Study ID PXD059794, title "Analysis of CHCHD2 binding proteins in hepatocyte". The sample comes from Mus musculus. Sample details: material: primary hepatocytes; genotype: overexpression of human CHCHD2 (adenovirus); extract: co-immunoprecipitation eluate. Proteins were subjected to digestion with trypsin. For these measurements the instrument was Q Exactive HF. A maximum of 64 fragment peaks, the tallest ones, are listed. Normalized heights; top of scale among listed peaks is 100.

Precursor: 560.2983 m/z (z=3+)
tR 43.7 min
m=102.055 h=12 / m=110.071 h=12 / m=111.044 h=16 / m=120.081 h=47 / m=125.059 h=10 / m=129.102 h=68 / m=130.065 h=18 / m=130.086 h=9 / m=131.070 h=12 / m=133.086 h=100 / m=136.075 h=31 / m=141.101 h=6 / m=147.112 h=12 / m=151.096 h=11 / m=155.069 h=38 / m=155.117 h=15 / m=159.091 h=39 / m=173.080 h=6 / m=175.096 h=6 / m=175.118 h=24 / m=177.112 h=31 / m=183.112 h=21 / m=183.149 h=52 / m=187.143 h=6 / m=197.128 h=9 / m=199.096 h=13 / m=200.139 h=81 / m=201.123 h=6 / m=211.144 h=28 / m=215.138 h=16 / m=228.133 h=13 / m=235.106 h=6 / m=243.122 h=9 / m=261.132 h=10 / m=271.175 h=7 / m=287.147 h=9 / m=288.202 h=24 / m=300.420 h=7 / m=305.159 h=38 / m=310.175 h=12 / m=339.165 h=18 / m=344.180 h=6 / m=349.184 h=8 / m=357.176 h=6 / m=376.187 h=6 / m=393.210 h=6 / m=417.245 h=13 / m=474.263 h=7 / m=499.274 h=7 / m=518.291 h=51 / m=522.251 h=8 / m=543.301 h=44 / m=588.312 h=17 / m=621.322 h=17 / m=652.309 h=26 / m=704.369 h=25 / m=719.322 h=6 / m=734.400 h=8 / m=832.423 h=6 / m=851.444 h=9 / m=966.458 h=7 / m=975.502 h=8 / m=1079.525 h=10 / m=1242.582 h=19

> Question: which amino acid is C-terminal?
Arginine (R).

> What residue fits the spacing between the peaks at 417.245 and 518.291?
The gap comes to 101.046. The residue that fits is threonine (T), residue mass 101.048.

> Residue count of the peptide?
13 amino acid residues.

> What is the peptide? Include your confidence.
LKDKEVDFWTELR
Probability: 99%

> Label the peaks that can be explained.
y1 at 175.12, y2 at 288.20, y3 at 417.25, y4 at 518.29, y5 at 704.37, y6 at 851.44, y7 at 966.46, b8 at 975.50, y2-NH3 at 271.18, internal TEL at 344.18, imm(E) at 102.06, imm(F) at 120.08, imm(W) at 159.09

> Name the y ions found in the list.
y1, y2, y3, y4, y5, y6 and y7.

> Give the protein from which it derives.
Liver carboxylesterase 1 (Ces1, Q8VCC2), residues 537 to 549.